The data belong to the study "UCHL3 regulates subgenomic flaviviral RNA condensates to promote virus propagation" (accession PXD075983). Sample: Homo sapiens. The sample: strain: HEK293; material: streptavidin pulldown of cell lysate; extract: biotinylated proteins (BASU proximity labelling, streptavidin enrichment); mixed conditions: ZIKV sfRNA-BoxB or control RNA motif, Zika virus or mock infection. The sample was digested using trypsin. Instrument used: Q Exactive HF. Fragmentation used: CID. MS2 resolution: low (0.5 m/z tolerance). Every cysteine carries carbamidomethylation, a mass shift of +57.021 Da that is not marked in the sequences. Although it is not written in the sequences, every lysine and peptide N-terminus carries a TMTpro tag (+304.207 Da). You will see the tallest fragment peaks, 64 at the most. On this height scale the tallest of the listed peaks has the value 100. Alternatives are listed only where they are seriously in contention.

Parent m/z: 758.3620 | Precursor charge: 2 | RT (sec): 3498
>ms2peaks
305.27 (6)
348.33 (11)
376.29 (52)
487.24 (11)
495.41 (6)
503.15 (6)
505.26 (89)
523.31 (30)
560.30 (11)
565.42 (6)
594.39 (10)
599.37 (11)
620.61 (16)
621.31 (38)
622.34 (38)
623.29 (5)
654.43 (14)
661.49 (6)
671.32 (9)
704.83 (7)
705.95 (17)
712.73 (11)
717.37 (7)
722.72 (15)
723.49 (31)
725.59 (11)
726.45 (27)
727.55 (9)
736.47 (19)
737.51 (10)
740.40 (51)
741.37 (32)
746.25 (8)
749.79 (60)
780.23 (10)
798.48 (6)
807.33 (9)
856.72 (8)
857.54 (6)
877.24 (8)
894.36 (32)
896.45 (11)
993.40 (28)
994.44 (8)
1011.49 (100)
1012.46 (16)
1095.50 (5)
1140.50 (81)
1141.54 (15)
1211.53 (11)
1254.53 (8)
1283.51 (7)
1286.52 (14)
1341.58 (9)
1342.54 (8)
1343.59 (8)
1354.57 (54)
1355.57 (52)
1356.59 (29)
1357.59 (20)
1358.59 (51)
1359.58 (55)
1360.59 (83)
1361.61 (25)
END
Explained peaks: a1 348.33 | b1 or y3 376.29 | y4-H2O 487.24 | a2 495.41 | y4 505.26 | b2 523.31 | a3 594.39 | b3 622.34 | b3 13C 623.29 | b4 736.47 | b4 13C 737.51 | precursor-H2O²⁺ 749.79 | y6 780.23 | y7-NH3 877.24 | y7 894.36 | b5 896.45 | y8 993.40 | b6 1011.49 | b6 13C 1012.46 | y9 1140.50 | y9 13C 1141.54 | b8 1254.53 | b9 1341.58 | b9 13C 1342.54
What it could be:
1. AFVNCDENSR	almost certain
Modifications: only the fixed ones
Monoisotopic mass: 1514.7108 Da
Matched intensity: 46%
Cleavages seen: 8 of 9
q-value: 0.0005
From protein: Polymeric immunoglobulin receptor (PIGR, P01833)
Residues: 516-525
Organism: Homo sapiens
Residues whose order the peaks leave open: E7-N8